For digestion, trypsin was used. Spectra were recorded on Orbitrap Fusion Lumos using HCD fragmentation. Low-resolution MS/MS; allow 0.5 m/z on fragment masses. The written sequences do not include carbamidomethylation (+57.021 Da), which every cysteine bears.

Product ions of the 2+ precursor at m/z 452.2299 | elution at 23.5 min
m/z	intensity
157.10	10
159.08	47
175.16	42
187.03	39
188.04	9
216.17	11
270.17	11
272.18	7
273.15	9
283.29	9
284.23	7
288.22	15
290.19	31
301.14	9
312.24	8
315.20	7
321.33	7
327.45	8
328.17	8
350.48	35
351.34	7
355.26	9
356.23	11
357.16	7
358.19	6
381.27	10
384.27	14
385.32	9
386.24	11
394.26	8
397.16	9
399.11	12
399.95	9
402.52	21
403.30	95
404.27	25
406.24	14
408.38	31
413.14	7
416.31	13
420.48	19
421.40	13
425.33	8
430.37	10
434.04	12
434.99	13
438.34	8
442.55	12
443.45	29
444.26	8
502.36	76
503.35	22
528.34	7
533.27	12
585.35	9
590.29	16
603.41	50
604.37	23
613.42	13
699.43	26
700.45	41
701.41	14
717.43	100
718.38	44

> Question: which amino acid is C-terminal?
That is arginine (R).

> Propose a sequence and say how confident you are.
GENTVIDR - 99%

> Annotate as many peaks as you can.
159.08 is a2, 175.16 is y1, 187.03 is b2, 272.18 is y2-H2O, 273.15 is a3 or y2-NH3, 290.19 is y2, 301.14 is b3, 384.27 is b4-H2O, 386.24 is y3-NH3, 403.30 is y3, 404.27 is y3 M+1, 443.45 is prec-H2O^2, 502.36 is y4, 503.35 is y4 M+1, 585.35 is y5-H2O, 603.41 is y5, 604.37 is y5 M+1, 699.43 is y6-H2O, 717.43 is y6, 718.38 is y6 M+1

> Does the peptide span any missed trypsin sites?
Zero missed sites.

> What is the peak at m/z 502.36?
The peak at m/z 502.36 is the ion y4, which here means the last 4 residues (VIDR), charge 1+.